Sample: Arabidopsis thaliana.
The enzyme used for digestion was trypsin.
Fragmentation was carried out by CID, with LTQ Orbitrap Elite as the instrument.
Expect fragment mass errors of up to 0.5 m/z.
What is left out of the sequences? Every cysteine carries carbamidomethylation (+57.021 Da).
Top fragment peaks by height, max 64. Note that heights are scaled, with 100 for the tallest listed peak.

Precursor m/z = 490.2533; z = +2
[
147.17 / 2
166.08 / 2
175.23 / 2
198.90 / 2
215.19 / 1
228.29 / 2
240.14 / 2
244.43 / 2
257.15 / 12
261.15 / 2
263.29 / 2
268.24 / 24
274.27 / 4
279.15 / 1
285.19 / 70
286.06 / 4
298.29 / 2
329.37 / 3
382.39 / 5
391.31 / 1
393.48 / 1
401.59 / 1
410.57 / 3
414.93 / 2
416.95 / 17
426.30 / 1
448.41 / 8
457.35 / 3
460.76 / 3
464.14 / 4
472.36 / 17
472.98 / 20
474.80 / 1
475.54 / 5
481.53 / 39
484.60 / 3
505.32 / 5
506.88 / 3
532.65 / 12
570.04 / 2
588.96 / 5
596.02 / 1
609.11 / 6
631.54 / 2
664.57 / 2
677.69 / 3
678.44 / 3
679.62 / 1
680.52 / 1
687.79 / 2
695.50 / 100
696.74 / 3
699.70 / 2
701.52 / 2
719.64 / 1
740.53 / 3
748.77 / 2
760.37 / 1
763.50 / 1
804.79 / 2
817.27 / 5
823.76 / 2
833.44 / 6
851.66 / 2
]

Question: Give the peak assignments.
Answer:
| m/z | ion |
|---|---|
| 257.15 | a(2)+ |
| 261.15 | y(2)+ |
| 268.24 | b(2)-NH3+ |
| 285.19 | b(2)+ |
| 416.95 | y(7)++ |
| 448.41 | b(3)+ |
| 457.35 | y(4)-H2O+ |
| 475.54 | y(4)+ |
| 481.53 | precursor-H2O++ |
| 505.32 | b(4)+ |
| 532.65 | y(5)+ |
| 678.44 | y(6)-NH3+ |
| 679.62 | y(6)-NH3+ M+1 |
| 695.50 | y(6)+ |
| 833.44 | b(7)+ |

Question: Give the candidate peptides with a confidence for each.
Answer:
1) FHYGTINK | near certain

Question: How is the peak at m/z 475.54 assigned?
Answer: m/z 475.54 is identified as y(4)+, representing the last 4 residues (TINK), charge 1+.

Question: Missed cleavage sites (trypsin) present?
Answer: No.

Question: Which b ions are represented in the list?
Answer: b2, b3, b4 and b7.

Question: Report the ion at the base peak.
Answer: The peak at m/z 695.50 comes from y(6)+, that is, the last 6 residues (YGTINK), charge 1+.